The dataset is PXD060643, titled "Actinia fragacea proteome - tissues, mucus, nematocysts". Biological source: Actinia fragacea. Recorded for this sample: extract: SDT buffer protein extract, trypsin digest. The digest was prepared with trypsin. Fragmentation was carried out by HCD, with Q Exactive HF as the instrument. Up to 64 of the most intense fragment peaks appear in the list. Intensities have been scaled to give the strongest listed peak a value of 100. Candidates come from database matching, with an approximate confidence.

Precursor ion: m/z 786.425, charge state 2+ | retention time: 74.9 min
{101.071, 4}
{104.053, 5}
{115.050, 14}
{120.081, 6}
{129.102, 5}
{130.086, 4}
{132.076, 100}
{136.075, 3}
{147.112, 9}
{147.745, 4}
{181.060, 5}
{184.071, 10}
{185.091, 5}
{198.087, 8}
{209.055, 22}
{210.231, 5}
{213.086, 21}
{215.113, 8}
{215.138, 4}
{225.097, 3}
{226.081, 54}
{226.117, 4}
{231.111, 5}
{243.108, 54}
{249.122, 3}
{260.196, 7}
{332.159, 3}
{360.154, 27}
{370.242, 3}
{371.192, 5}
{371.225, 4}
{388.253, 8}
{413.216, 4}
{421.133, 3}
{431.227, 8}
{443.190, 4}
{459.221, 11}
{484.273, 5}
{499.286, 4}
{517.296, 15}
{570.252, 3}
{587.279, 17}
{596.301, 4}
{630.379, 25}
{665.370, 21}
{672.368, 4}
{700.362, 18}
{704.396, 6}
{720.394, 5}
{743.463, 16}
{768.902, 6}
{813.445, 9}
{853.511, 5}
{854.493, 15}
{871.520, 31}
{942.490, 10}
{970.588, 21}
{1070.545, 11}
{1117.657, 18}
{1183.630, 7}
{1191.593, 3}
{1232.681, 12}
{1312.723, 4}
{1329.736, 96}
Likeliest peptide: NQPDFVQILEQLK (very high, 99%)
Chemical formula: C71H114N18O22; Bond coverage: 11 of 12; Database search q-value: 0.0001; Protein match: Stress-induced-phosphoprotein 1 (LOC116296946, A0A6P8I070); Precursor neutral mass: 1570.835 Da; Cleavage: one end was not made by the enzyme; Order not fixed by the main ion series: N1-Q2
Matched peaks: 147.112: y1 | 260.196: y2 | 388.253: y3 | 517.296: y4 | 630.379: y5 | 743.463: y6 | 871.520: y7 | 970.588: y8 | 1117.657: y9 | 1232.681: y10 | 1329.736: y11 | 665.370: y11++ | 243.108: b2 | 129.102: y1-H2O | 130.086: y1-NH3 | 370.242: y3-H2O | 371.225: y3-NH3 | 499.286: y4-H2O | 853.511: y7-H2O | 854.493: y7-NH3 | 720.394: y12-H2O++ | 225.097: b2-H2O | 226.081: b2-NH3 | 215.113: a2 | 185.091: internal PD-CO | 213.086: internal PD | 226.117: internal QP | 360.154: internal PDF | 371.192: internal LEQ | 459.221: internal PDFV | 484.273: internal QILE | 587.279: internal PDFVQ | 700.362: internal PDFVQI | 101.071: Q immonium | 120.081: F immonium